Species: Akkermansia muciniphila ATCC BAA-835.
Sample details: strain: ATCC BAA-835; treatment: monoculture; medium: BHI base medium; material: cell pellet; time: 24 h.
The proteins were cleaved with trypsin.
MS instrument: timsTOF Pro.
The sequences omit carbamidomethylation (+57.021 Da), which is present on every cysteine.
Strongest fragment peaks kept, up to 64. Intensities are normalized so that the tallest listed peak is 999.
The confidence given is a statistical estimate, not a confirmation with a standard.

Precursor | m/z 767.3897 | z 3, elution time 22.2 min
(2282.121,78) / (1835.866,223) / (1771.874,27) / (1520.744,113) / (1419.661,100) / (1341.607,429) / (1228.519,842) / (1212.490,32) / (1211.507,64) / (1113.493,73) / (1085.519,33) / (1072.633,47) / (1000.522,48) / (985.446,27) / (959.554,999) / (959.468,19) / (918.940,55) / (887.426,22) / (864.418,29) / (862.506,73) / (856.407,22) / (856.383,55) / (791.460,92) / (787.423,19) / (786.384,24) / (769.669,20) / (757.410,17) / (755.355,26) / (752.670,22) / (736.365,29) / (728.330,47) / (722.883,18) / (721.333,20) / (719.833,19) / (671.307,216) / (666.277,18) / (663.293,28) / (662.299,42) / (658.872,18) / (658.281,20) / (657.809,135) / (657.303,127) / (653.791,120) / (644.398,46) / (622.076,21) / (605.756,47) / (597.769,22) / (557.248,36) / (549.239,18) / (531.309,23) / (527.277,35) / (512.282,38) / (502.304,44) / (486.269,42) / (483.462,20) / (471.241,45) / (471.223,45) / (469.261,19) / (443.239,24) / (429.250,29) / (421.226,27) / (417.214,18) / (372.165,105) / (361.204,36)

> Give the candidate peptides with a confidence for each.
FASEHGVQEQDIPAFLGIVDK
Confidence: 99%
Competing matches: nothing close

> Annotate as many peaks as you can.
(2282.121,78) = unassigned / (1835.866,223) = unassigned / (1771.874,27) = unassigned / (1520.744,113) = unassigned / (1419.661,100) = unassigned / (1341.607,429) = b12 / (1228.519,842) = b11 / (1212.490,32) = unassigned / (1211.507,64) = b11-NH3 / (1113.493,73) = b10 / (1085.519,33) = unassigned / (1072.633,47) = y10 / (1000.522,48) = unassigned / (985.446,27) = b9 / (959.554,999) = y9 / (959.468,19) = unassigned / (918.940,55) = unassigned / (887.426,22) = unassigned / (864.418,29) = unassigned / (862.506,73) = y8 / (856.407,22) = b8 / (856.383,55) = unassigned / (791.460,92) = y7 / (787.423,19) = unassigned / (786.384,24) = unassigned / (769.669,20) = unassigned / (757.410,17) = unassigned / (755.355,26) = b14++ / (752.670,22) = unassigned / (736.365,29) = unassigned / (728.330,47) = b7 / (722.883,18) = y13++ / (721.333,20) = unassigned / (719.833,19) = b13++ / (671.307,216) = b12++ / (666.277,18) = unassigned / (663.293,28) = unassigned / (662.299,42) = b12-H2O++ / (658.872,18) = unassigned / (658.281,20) = unassigned / (657.809,135) = unassigned / (657.303,127) = unassigned / (653.791,120) = unassigned / (644.398,46) = y6 / (622.076,21) = unassigned / (605.756,47) = b11-H2O++ / (597.769,22) = unassigned / (557.248,36) = b10++ / (549.239,18) = unassigned / (531.309,23) = y5 / (527.277,35) = unassigned / (512.282,38) = unassigned / (502.304,44) = unassigned / (486.269,42) = int(PAFLG) / (483.462,20) = unassigned / (471.241,45) = unassigned / (471.223,45) = unassigned / (469.261,19) = unassigned / (443.239,24) = unassigned / (429.250,29) = int(IPAF) / (421.226,27) = unassigned / (417.214,18) = unassigned / (372.165,105) = unassigned / (361.204,36) = y3

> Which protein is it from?
Histidine--tRNA ligase (Amuc_1397, B2UKU8), residues 173 to 193.

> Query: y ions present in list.
y3, y5, y6, y7, y8, y9, y10 and y13.